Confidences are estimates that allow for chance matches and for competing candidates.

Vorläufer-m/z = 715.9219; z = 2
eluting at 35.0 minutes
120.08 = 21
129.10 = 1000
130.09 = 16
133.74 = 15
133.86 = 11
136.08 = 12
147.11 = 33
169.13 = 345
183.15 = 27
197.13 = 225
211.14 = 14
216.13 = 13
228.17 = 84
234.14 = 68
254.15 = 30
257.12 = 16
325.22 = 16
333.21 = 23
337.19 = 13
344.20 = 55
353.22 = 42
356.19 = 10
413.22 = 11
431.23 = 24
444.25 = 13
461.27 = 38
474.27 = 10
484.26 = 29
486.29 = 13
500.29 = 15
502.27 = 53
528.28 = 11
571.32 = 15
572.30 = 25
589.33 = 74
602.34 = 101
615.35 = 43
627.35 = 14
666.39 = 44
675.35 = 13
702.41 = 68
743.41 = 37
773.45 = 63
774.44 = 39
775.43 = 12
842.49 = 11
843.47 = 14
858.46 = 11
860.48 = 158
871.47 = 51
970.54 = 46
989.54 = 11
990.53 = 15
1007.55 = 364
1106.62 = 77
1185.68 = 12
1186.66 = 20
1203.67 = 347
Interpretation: VKPVFSAIQQVSK
Reliability: 0.99
PTMs: none
Calculated mass: 1429.8293 Da
Precursor error: -0.0 ppm
Explained intensity: 88%
Cleavages seen: 12 of 12
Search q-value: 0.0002
Neutral mass: 1429.829 Da
Residues whose order the peaks leave open: none
Explained peaks: 129.10 -> y1-H2O; 1007.55 -> y9; 1203.67 -> y11; 169.13 -> internal PV-CO; 197.13 -> internal PV; 860.48 -> y8; 602.34 -> y11++; 228.17 -> b2; 1106.62 -> y10; 589.33 -> y5; 234.14 -> y2; 702.41 -> y6; 773.45 -> y7; 344.20 -> internal PVF; 502.27 -> internal PVFSA; 666.39 -> y12++; 615.35 -> internal PVFSAI; 461.27 -> y4; 147.11 -> y1; 572.30 -> y5-NH3; 431.23 -> internal PVFS; 333.21 -> y3; 120.08 -> Imm-F; 1186.66 -> y11-NH3; 130.09 -> y1-NH3; 257.12 -> internal QQ; 325.22 -> b3; 990.53 -> y9-NH3; 571.32 -> y5-H2O; 211.14 -> b2-NH3; 444.25 -> y4-NH3; 216.13 -> y2-H2O; 989.54 -> y9-H2O; 356.19 -> internal QQV

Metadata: Experimental condition: organism: Metallosphaera javensis and Candidatus Micrarchaeota ARM-1; material: whole cells; treatment: co-culture with symbiont ARM-1. Enzymatic digestion was performed using trypsin. MS instrument: Orbitrap Exploris 480 | fragmentation: HCD.